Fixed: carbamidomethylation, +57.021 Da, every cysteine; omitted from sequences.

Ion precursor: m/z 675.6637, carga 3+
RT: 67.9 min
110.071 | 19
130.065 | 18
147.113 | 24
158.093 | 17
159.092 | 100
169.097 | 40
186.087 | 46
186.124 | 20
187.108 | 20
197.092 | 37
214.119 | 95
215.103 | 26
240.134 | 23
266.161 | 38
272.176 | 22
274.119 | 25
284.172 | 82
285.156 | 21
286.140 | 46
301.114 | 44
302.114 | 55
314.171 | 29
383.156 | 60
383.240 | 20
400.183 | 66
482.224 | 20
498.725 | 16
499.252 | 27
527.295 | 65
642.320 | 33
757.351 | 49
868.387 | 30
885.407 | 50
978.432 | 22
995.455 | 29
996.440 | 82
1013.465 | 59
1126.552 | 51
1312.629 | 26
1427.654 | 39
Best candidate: VNADVVDWIQQDDGSVHK
Probability: 99%
Cleavages seen: 15 of 17; Protein's organism: Homo sapiens; Precursor neutral mass: 2023.969 Da
Fragment matches:
  147.11 y1
  284.17 y2
  383.24 y3
  527.30 y5
  642.32 y6
  757.35 y7
  885.41 y8
  1013.47 y9
  1126.55 y10
  1312.63 y11
  1427.65 y12
  214.12 b2
  285.16 b3
  400.18 b4
  499.25 b5
  266.16 y2-H2O
  868.39 y8-NH3
  995.46 y9-H2O
  996.44 y9-NH3
  498.73 y9-NH3++
  197.09 b2-NH3
  383.16 b4-NH3
  482.22 b5-NH3
  186.12 a2
  158.09 int NA-CO
  169.10 int SV-H2O
  186.09 int NA
  187.11 int SV
  215.10 int DV
  274.12 int DW-CO
  286.14 int ADV
  301.11 int NAD
  302.11 int DW
  314.17 int DVV
  110.07 H immonium
  159.09 W immonium

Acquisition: The sample was sourced from Homo sapiens. Experimental condition: clinical group: histologically normal; time: adult; material: gallbladder; extract: basic reversed-phase peptide fractionation; method: basic reversed-phase fractionation, LTQ Orbitrap Elite; fraction: 08. Fragmentation was carried out by HCD.